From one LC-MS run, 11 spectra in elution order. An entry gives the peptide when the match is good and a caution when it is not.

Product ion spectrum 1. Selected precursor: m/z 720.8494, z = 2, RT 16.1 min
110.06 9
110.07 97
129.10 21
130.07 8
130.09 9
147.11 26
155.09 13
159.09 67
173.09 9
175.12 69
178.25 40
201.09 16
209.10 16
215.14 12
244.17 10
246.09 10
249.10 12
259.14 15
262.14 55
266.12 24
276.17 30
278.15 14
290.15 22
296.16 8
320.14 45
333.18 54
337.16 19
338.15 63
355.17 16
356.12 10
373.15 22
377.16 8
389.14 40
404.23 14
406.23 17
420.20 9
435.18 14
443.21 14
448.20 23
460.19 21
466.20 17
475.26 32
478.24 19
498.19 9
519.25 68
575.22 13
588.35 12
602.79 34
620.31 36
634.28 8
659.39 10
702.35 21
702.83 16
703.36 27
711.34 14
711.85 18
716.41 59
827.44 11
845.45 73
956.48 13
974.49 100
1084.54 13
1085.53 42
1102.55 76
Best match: EAHQEEGAIAGATR via the M+1 peak, probability 0.99
Matched intensity: 54% | Bonds covered: 11 of 13 | Precursor neutral mass: 1439.684 Da (M+1 peak) | Stretches of unproven order: E1-A2, G11-A12
Interpreted peaks:
m/z 110.07: immonium H
m/z 173.09: a2
m/z 175.12: y1
m/z 201.09: b2
m/z 209.10: int. AH
m/z 259.14: y2-17
m/z 266.12: int. HQ
m/z 276.17: y2
m/z 320.14: b3-18
m/z 337.16: int. AHQ
m/z 338.15: b3
m/z 404.23: y4
m/z 448.20: b4-18
m/z 466.20: b4
m/z 475.26: y5
m/z 588.35: y6
m/z 620.31: y12(2+)
m/z 659.39: y7
m/z 711.34: parent-18(2+)
m/z 716.41: y8
m/z 827.44: y9-18
m/z 845.45: y9
m/z 956.48: y10-18
m/z 974.49: y10
m/z 1084.54: y11-18
m/z 1085.53: y11-17
m/z 1102.55: y11

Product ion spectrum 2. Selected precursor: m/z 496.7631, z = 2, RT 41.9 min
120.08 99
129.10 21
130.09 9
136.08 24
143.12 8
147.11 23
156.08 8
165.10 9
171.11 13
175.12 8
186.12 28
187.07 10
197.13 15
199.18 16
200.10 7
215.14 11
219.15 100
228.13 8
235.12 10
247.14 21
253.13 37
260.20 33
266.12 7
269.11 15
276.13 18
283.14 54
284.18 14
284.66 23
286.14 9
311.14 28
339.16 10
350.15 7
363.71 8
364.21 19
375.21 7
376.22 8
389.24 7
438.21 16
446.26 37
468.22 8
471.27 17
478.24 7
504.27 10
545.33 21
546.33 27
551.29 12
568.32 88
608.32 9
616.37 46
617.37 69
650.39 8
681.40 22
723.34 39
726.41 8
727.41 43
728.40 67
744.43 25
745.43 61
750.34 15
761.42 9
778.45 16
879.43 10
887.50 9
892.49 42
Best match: LGVDGLGGAPH, probability 0.90
Matched intensity: 11% | Bonds covered: 8 of 10 | Precursor neutral mass: 991.512 Da | Stretches of unproven order: G7-A9
Interpreted peaks:
m/z 143.12: a2
m/z 156.08: y1
m/z 171.11: b2
m/z 235.12: y2-18
m/z 253.13: y2
m/z 438.21: y5
m/z 551.29: y6
m/z 608.32: y7
m/z 723.34: y8
m/z 879.43: y10

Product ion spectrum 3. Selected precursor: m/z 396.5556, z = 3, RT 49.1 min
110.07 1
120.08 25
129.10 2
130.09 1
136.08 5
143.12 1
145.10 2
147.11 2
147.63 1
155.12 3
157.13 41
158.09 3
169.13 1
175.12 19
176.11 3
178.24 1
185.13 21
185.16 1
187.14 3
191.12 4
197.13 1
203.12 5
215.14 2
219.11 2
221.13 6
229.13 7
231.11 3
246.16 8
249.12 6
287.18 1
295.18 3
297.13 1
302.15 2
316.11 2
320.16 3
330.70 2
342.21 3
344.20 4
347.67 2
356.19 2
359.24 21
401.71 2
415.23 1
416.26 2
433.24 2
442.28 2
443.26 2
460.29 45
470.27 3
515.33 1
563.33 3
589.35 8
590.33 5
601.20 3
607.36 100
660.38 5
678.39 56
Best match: GYSGRHIGLAR via the M+1 peak, probability 0.25 or TAVLHELFEK via the M+1 peak, probability 0.15
Precursor neutral mass: 1186.645 Da (M+1 peak)
Interpreted peaks for the first candidate:
m/z 110.07: immonium H
m/z 136.08: immonium Y
m/z 158.09: y1-17
m/z 175.12: y1
m/z 229.13: y2-17
m/z 246.16: y2
m/z 342.21: y3-17
m/z 359.24: y3
m/z 416.26: y4

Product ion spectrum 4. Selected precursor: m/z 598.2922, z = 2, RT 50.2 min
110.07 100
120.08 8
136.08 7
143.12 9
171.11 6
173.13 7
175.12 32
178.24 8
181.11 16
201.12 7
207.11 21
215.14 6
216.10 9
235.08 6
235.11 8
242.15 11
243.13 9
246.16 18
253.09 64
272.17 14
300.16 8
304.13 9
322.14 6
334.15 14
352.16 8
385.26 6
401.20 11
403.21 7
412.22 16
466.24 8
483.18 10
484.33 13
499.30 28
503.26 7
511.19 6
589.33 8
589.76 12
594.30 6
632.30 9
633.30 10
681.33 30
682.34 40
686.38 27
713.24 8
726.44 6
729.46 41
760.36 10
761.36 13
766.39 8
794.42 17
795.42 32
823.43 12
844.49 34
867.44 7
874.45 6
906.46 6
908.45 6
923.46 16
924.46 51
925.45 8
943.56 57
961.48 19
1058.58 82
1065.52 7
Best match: SFSLQEAADAR via the M+1 peak, probability 0.90
Matched intensity: 14% | Bonds covered: 7 of 10 | Precursor neutral mass: 1194.570 Da (M+1 peak) | Stretches of unproven order: S1-F2, A7-D9
Interpreted peaks:
m/z 120.08: immonium F
m/z 175.12: y1
m/z 207.11: a2
m/z 235.11: b2
m/z 246.16: y2
m/z 304.13: b3-18
m/z 322.14: b3
m/z 503.26: y5
m/z 632.30: y6
m/z 633.30: y6 iso1
m/z 760.36: y7
m/z 761.36: y7 iso1

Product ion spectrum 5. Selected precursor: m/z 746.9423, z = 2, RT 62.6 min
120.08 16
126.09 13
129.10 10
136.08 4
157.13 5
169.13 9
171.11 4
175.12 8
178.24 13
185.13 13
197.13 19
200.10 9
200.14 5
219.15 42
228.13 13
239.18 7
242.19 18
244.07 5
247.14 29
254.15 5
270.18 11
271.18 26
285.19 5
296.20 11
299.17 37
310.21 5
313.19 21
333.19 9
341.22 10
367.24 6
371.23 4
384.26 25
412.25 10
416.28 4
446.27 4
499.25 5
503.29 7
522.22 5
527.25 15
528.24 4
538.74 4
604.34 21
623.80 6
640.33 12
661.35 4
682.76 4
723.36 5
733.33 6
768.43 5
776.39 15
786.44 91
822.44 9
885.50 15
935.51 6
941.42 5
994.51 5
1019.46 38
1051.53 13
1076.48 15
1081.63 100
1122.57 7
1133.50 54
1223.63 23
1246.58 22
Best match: IAAGVPVVPGSEGVIK, probability 0.90
Matched intensity: 44% | Bonds covered: 6 of 15 | Precursor neutral mass: 1491.870 Da | Stretches of unproven order: I1-A2, A3-G4, P6-V7, P9-E12, G13-K16
Interpreted peaks:
m/z 129.10: y1-18
m/z 157.13: a2
m/z 185.13: b2
m/z 200.10: int. AAG
m/z 228.13: int. AGV
m/z 242.19: y2-18
m/z 254.15: int. GVP
m/z 270.18: int. GVI
m/z 285.19: a4
m/z 296.20: int. VPV
m/z 299.17: int. AAGV
m/z 313.19: b4
m/z 384.26: a5
m/z 412.25: b5
m/z 416.28: y4
m/z 527.25: int. PGSEGV
m/z 768.43: y8-18
m/z 786.44: y8
m/z 885.50: y9
m/z 1081.63: y11

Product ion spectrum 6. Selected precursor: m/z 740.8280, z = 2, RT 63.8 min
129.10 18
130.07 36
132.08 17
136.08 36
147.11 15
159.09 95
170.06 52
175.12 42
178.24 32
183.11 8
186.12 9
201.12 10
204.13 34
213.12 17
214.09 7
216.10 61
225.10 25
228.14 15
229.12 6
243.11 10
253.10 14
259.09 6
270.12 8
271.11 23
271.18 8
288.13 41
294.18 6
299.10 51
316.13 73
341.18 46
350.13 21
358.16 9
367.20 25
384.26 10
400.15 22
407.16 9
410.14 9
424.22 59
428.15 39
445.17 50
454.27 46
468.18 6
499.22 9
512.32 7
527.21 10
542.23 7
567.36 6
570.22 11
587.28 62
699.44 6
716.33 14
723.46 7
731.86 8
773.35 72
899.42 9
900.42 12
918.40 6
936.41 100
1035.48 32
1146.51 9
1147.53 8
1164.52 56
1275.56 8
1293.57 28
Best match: WEEVYGEYGYGK via the M+1 peak, probability 0.99
Matched intensity: 56% | Bonds covered: 11 of 11 | Precursor neutral mass: 1479.641 Da (M+1 peak) | Stretches of unproven order: none
Interpreted peaks:
m/z 129.10: y1-18
m/z 136.08: immonium Y
m/z 147.11: y1
m/z 159.09: immonium W
m/z 186.12: y2-18
m/z 201.12: int. EV-28
m/z 204.13: y2
m/z 229.12: int. EV
m/z 259.09: int. EE
m/z 288.13: a2
m/z 316.13: b2
m/z 350.13: int. YGE
m/z 358.16: int. EEV
m/z 367.20: y3
m/z 407.16: int. GEYG
m/z 424.22: y4
m/z 445.17: b3
m/z 587.28: y5
m/z 716.33: y6
m/z 773.35: y7
m/z 918.40: y8-18
m/z 936.41: y8
m/z 1035.48: y9
m/z 1146.51: y10-18
m/z 1164.52: y10
m/z 1275.56: y11-18
m/z 1293.57: y11

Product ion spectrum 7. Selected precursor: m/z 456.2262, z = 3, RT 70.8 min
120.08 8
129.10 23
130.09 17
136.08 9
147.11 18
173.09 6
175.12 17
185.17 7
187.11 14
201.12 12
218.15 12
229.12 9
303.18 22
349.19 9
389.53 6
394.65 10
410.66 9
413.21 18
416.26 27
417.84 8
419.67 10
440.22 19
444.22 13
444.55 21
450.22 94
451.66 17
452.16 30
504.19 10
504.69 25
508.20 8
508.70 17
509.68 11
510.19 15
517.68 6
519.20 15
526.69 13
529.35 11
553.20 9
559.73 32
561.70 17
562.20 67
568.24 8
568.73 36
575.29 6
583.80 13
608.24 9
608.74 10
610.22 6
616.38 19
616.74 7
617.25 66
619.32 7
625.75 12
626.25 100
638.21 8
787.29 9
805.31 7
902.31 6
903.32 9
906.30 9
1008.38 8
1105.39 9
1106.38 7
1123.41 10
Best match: EAGNEVISIIGAR and a calcium ion in place of two protons (+37.947 Da), position not fixed by the fragments, probability 0.75
Precursor neutral mass: 1365.657 Da
Interpreted peaks:
m/z 173.09: a2
m/z 175.12: y1
m/z 303.18: y3
m/z 389.53: y11(3+)
m/z 413.21: y12(3+)
m/z 416.26: y4
m/z 450.22: parent-18(3+)
m/z 529.35: y5
m/z 575.29: y11-17(2+)
m/z 583.80: y11(2+)
m/z 610.22: a6
m/z 616.38: y6
m/z 619.32: y12(2+)
m/z 638.21: b6

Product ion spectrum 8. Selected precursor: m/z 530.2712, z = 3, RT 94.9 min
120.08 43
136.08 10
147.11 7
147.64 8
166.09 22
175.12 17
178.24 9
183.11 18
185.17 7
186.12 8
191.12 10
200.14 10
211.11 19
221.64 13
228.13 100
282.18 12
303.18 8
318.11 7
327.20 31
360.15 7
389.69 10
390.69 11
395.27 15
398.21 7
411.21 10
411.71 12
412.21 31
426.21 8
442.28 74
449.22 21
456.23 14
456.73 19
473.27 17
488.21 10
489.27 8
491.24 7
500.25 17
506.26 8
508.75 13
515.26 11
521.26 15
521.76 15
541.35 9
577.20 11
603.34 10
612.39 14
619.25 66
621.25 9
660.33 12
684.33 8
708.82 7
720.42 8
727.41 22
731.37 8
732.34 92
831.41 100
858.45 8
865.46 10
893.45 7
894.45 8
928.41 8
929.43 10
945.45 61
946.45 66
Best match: FAAGLAEAMDAVPGIR, probability 0.85
Matched intensity: 20% | Bonds covered: 5 of 15 | Source protein: Xylose isomerase (Moth_2026, Q2RGW7) | Precursor neutral mass: 1587.792 Da | Stretches of unproven order: F1-A8, D10-A11, P13-I15
Interpreted peaks:
m/z 120.08: immonium F
m/z 175.12: y1
m/z 191.12: a2
m/z 221.64: y4(2+)
m/z 318.11: int. AMD
m/z 442.28: y4
m/z 456.73: y9-17(2+)
m/z 521.26: y10-17(2+)
m/z 521.76: y10-17(2+) iso1
m/z 541.35: y5
m/z 727.41: y7
m/z 731.37: b8
m/z 858.45: y8

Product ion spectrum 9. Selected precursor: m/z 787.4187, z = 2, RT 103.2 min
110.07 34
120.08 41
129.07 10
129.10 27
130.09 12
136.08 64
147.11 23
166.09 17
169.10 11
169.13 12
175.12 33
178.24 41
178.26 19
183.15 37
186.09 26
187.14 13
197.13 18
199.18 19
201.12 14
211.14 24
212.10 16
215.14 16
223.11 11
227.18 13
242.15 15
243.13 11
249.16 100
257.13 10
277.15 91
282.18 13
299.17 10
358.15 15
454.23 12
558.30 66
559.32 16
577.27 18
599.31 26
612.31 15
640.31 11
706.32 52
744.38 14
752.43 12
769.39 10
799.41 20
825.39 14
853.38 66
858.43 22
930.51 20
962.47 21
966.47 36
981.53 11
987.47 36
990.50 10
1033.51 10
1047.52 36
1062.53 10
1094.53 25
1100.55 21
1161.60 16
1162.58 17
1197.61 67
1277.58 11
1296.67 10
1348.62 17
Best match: LYVPLENWPAGWK via the M+1 peak, probability 0.99
Matched intensity: 38% | Bonds covered: 8 of 12 | Precursor neutral mass: 1572.823 Da (M+1 peak) | Stretches of unproven order: L1-Y2, P9-W12
Interpreted peaks:
m/z 129.10: y1-18
m/z 130.09: y1-17
m/z 136.08: immonium Y
m/z 147.11: y1
m/z 249.16: a2
m/z 277.15: b2
m/z 454.23: int. PLEN
m/z 558.30: y5
m/z 599.31: y10(2+)
m/z 640.31: int. PLENW
m/z 744.38: y6
m/z 858.43: y7
m/z 987.47: y8
m/z 1100.55: y9
m/z 1197.61: y10
m/z 1296.67: y11

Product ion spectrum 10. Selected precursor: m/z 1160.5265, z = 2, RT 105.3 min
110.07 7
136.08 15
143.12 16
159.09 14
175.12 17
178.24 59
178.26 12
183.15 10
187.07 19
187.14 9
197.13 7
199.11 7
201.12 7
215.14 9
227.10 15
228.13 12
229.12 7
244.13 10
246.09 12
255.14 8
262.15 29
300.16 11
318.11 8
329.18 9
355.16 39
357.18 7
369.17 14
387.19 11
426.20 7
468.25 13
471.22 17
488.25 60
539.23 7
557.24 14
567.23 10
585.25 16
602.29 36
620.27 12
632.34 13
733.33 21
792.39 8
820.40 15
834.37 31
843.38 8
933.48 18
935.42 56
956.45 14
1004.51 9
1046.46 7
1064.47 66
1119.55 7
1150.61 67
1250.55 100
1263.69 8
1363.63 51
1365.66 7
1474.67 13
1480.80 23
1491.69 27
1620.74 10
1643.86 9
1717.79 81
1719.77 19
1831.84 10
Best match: GLGEMNPEQLWETTMNPESR via the M+1 peak, probability 0.98
Matched intensity: 57% | Bonds covered: 15 of 19 | Precursor neutral mass: 2319.038 Da (M+1 peak) | Stretches of unproven order: G1-G3, N6-P7, P17-E18
Interpreted peaks:
m/z 143.12: a2
m/z 159.09: immonium W
m/z 175.12: y1
m/z 187.07: int. GE
m/z 199.11: int. PE-28
m/z 227.10: int. PE
m/z 228.13: b3
m/z 246.09: int. MN
m/z 262.15: y2
m/z 300.16: int. LGE
m/z 318.11: int. GEM
m/z 329.18: a4
m/z 355.16: int. PEQ
m/z 357.18: b4
m/z 468.25: int. PEQL
m/z 471.22: y4-17
m/z 488.25: y4
m/z 602.29: y5
m/z 733.33: y6
m/z 834.37: y7
m/z 935.42: y8
m/z 1046.46: y17(2+)
m/z 1064.47: y9
m/z 1250.55: y10
m/z 1363.63: y11
m/z 1474.67: y12-17
m/z 1491.69: y12
m/z 1620.74: y13
m/z 1831.84: y15

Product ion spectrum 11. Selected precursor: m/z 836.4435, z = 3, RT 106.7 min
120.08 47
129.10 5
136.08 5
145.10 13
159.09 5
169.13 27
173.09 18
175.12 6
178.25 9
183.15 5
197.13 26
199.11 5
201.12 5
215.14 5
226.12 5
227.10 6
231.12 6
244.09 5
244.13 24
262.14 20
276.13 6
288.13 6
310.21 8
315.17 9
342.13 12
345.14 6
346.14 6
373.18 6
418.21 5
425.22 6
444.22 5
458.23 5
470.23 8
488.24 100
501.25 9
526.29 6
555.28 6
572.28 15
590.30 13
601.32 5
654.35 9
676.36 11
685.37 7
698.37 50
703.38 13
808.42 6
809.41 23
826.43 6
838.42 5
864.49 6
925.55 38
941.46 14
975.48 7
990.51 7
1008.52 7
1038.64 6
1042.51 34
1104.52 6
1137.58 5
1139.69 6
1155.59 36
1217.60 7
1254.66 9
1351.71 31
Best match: TAAAFGAIFTGFPVITDQPLPEDK via the M+1 peak, probability 0.90
Matched intensity: 81% | Bonds covered: 16 of 23 | Precursor neutral mass: 2506.309 Da (M+1 peak) | Stretches of unproven order: T1-A2, F5-A7, F9-G11, P21-E22, D23-K24
Interpreted peaks:
m/z 120.08: immonium F
m/z 129.10: y1-18
m/z 145.10: a2
m/z 169.13: int. PV-28
m/z 173.09: b2
m/z 197.13: int. PV
m/z 199.11: int. PE-28
m/z 215.14: int. IT
m/z 226.12: b3-18
m/z 227.10: int. PE
m/z 244.09: int. DQ
m/z 244.13: b3
m/z 262.14: y2
m/z 276.13: int. AFG
m/z 310.21: int. PVI
m/z 315.17: b4
m/z 342.13: int. PED
m/z 345.14: int. TDQ
m/z 444.22: b5-18
m/z 458.23: int. ITDQ
m/z 470.23: y4-18
m/z 488.24: y4
m/z 501.25: b6-18
m/z 526.29: int. PVITD
m/z 572.28: b7-18
m/z 590.30: b7
m/z 601.32: y5
m/z 654.35: int. PVITDQ
m/z 676.36: y12(2+)
m/z 685.37: b8-18
m/z 698.37: y6
m/z 703.38: b8
m/z 808.42: y7-18
m/z 809.41: y7-17
m/z 826.43: y7
m/z 941.46: y8
m/z 990.51: b11-18
m/z 1008.52: b11
m/z 1042.51: y9
m/z 1137.58: b12-18
m/z 1155.59: b12
m/z 1254.66: y11
m/z 1351.71: b14

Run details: Origin (species): Moorella thermoacetica ATCC 39073. Sample conditions: strain: ATCC 39073. The enzyme used for digestion was trypsin. Tandem mass spectra were obtained on Orbitrap Fusion Lumos by means of HCD fragmentation.